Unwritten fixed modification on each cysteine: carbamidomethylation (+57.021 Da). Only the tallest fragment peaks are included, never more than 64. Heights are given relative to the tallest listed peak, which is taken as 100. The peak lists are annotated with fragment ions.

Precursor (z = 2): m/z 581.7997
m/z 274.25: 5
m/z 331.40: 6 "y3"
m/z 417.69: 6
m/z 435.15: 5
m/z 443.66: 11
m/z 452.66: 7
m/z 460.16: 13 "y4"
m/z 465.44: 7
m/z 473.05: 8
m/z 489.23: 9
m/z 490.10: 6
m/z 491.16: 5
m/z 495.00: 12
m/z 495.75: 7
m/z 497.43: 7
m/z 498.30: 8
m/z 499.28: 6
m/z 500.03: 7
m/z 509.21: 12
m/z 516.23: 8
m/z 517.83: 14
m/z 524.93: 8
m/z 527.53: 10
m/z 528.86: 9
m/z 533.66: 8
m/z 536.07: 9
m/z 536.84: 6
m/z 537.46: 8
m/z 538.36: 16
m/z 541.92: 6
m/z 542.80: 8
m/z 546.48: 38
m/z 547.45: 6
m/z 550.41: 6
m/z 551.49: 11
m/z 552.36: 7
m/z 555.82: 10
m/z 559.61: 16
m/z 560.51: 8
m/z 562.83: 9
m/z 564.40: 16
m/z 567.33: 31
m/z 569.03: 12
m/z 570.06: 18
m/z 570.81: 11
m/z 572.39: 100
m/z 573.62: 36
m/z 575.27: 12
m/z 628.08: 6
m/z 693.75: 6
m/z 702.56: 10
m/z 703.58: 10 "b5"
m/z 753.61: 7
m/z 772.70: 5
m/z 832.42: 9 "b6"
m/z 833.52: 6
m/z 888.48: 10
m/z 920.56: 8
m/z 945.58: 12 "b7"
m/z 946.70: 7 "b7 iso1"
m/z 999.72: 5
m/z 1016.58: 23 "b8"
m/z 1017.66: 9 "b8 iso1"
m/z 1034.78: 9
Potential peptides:
- RKCEEELAK: 85%
Mods: only the fixed ones
Elemental formula: C47H83N15O17S
Monoisotopic mass: 1161.5812 Da
Share of listed intensity explained: 12%
Bond coverage: 4 of 8
Organism: Mus musculus
Residues the ladder does not order: R1-E5

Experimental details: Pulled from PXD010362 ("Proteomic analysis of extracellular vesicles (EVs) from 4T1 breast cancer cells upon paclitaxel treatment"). Taxonomy: Mus musculus. Experimental condition: strain: 4T1; material: extracellular vesicles; treatment: vehicle (cremophor); time: 72 h; medium: EV-depleted medium with 5% FBS. Instrument for these spectra: LTQ Orbitrap Elite. Low-resolution MS/MS; allow 0.5 m/z on fragment masses.